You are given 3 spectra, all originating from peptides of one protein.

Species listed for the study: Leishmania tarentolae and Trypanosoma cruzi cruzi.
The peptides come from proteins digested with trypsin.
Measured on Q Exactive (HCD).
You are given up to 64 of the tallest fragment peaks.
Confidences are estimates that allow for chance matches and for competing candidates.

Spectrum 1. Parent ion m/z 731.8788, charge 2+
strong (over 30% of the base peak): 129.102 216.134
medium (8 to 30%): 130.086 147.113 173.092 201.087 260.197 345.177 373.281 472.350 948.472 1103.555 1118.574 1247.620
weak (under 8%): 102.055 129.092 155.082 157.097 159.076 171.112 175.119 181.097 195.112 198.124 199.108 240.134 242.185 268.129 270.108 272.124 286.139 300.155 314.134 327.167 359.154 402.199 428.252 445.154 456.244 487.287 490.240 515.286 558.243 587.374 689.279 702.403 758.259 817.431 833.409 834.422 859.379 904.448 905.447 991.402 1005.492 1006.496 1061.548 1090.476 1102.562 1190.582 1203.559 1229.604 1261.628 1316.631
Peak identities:
ion	m/z
y1 +K	147.113
y2 +L	260.197
y3 +L	373.281
y4 +V	472.350
y5 +D	587.374
y6 +D	702.403
y7 +D	817.431
y8 +M	948.472
y9 +L	1061.548
y10 +G	1118.574
y11 +E	1247.620
b2 +SK	216.134
b3 +E	345.177
b4 +G	402.199
b5 +L	515.286
b9	991.402
b10 +V	1090.476
b11 +L	1203.559
b12 +L	1316.631
y1-H2O	129.102
y1-NH3	130.086
y2-H2O	242.185
y11-H2O	1229.604
b2-H2O	198.124
b2-NH3	199.108
b3-H2O	327.167
a5	487.287
internal-GL	171.112
internal-EGL	300.155
internal-KEGL	428.252
internal-DDDV	445.154
E immonium	102.055
Best hit: SKEGLMDDDVLLK [99%]
Probable co-eluting peptide: AEASPTATELWER/2 at m/z 730.85, with y1 175.119, b2 201.087, b3 272.124, b4 359.154, y3 490.240, y7 904.448

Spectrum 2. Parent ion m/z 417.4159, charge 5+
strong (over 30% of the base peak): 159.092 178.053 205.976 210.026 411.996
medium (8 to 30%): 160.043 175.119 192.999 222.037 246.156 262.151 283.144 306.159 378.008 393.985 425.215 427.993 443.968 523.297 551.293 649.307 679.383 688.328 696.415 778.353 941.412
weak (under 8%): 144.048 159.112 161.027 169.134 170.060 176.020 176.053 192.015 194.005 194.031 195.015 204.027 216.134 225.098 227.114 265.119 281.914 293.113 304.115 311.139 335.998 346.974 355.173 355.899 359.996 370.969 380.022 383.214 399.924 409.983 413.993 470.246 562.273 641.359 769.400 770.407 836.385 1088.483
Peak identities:
ion	m/z
y1 +R	175.119
y2 +S	262.151
y3 +Y	425.215
y4 +H	562.273
y5 +S	649.307
y6 +E	778.353
y7 +Y	941.412
y8 +F	1088.483
W immonium	159.092
Best hit: IQSRPVKWFYESHYSR [99%]

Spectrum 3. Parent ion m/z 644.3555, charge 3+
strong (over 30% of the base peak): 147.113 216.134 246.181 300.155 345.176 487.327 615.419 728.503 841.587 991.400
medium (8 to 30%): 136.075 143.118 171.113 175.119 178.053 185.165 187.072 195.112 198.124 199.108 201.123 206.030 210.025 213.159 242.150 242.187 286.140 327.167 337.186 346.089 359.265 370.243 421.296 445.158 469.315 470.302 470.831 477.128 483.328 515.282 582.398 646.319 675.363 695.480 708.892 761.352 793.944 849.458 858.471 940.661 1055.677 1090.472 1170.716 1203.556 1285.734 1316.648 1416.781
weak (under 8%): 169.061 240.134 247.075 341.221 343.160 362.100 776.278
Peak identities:
ion	m/z
y1 +K	147.113
y2 +V	246.181
y3 +I	359.265
y4 +Q	487.327
y5 +K	615.419
y6 +L	728.503
y7 +L	841.587
y7^2	421.296
y8 +V	940.661
y8^2	470.831
y9 +D	1055.677
y10 +D	1170.716
y11 +D	1285.734
y12 +M	1416.781
y12^2	708.892
y14^2 +GL	793.944
y15^2 +E	858.471
b2 +SK	216.134
b3 +E	345.176
b5 +GL	515.282
b6 +M	646.319
b7 +D	761.352
b9 +DD	991.400
b10 +V	1090.472
b11 +L	1203.556
b12 +L	1316.648
y4-H2O	469.315
y4-NH3	470.302
y15-H2O^2	849.458
b2-H2O	198.124
b2-NH3	199.108
b3-H2O	327.167
internal-GL-CO	143.118
internal-EG-H2O	169.061
internal-GL	171.113
internal-VL-CO	185.165
internal-EG	187.072
internal-VL	213.159
internal-QI	242.150
internal-LK	242.187
internal-MD	247.075
internal-EGL	300.155
internal-QIV	341.221
internal-DDD	346.089
internal-MDD	362.100
internal-LKQ	370.243
internal-DDDV	445.158
internal-MDDD	477.128
internal-LLKQ	483.328
Best hit: SKEGLMDDDVLLKQIVK [99%]

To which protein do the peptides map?
Chromosome passenger complex (CPC) protein INCENP N terminal (LtaPh_3539500, A0A640KUY9, Leishmania tarentolae).

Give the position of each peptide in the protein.
SKEGLMDDDVLLK (139-151), SKEGLMDDDVLLKQIVK (139-155), IQSRPVKWFYESHYSR (540-555).

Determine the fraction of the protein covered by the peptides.
33 of 604 residues (5%).